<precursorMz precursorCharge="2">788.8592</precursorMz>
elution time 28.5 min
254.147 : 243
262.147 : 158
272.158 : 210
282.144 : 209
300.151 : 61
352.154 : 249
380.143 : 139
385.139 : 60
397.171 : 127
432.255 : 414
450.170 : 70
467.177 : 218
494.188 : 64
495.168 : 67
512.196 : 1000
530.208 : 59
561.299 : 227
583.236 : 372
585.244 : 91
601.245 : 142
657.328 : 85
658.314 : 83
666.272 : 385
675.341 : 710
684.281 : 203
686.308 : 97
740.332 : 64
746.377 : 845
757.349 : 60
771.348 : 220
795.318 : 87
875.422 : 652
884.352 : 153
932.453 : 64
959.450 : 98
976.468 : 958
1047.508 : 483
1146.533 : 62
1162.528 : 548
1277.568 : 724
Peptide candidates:
1. E(cam)LDDATEANEGLSR: 0.45
2. (cam)-ELDDATEANEGLSR: 0.15
The doubt is over which residue is modified.
Peak assignments, taking the likeliest candidate:
254.147 : 243 = ?
262.147 : 158 = y2
272.158 : 210 = a2
282.144 : 209 = b2-H2O
300.151 : 61 = b2
352.154 : 249 = ?
380.143 : 139 = ?
385.139 : 60 = ?
397.171 : 127 = b3-H2O
432.255 : 414 = y4
450.170 : 70 = ?
467.177 : 218 = ?
494.188 : 64 = ?
495.168 : 67 = ?
512.196 : 1000 = b4-H2O
530.208 : 59 = b4
561.299 : 227 = y5
583.236 : 372 = b5-H2O
585.244 : 91 = ?
601.245 : 142 = b5
657.328 : 85 = y6-H2O
658.314 : 83 = y6-NH3
666.272 : 385 = ?
675.341 : 710 = y6
684.281 : 203 = b6-H2O
686.308 : 97 = ?
740.332 : 64 = ?
746.377 : 845 = y7
757.349 : 60 = ?
771.348 : 220 = ?
795.318 : 87 = ?
875.422 : 652 = y8
884.352 : 153 = b8-H2O
932.453 : 64 = ?
959.450 : 98 = y9-NH3
976.468 : 958 = y9
1047.508 : 483 = y10
1146.533 : 62 = ?
1162.528 : 548 = y11
1277.568 : 724 = y12

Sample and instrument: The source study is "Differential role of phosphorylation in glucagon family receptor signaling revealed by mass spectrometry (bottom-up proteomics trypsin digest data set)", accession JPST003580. The sample was sourced from Homo sapiens. Sample conditions: strain: FreeStyle 293-F; material: cells; treatment: glucagon (1-29); dose: 1 µM; time: 10 min. Peptides were generated by digestion with trypsin.